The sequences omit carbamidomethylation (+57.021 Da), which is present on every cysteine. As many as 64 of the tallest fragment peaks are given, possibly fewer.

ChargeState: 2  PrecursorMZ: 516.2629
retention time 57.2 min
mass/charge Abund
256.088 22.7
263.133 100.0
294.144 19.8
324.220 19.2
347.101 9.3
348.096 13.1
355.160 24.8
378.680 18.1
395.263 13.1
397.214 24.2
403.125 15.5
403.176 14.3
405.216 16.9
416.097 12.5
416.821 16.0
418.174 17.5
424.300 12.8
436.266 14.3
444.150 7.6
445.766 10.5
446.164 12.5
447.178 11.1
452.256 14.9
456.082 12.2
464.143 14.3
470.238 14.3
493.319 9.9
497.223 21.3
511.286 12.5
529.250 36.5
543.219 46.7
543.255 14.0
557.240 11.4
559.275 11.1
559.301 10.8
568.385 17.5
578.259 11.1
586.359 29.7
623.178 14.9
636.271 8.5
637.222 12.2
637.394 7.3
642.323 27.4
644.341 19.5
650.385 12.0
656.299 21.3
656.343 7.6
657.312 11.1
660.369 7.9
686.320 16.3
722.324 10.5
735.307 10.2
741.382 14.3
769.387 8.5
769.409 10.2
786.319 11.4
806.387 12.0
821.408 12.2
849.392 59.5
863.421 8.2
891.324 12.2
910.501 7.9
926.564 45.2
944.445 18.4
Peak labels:
- y2 +PF, 263.133
- y5 +PIL, 586.359
- b3 +ADC, 347.101
- b4 +V, 446.164
- b5 +P, 543.219
- b6 +I, 656.299
- b7 +L, 769.387
- a4, 418.174
Proposed peptide: ADCVPILPF
Probability correct: 75%
Other contenders: none found
Observed mass: 1030.511 Da

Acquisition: Biological source: Caulobacter vibrioides NA1000. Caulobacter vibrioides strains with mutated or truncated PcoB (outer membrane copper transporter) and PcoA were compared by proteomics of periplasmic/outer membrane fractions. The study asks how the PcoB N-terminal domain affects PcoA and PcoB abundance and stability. Cleaved with trypsin. The instrument used was timsTOF Pro.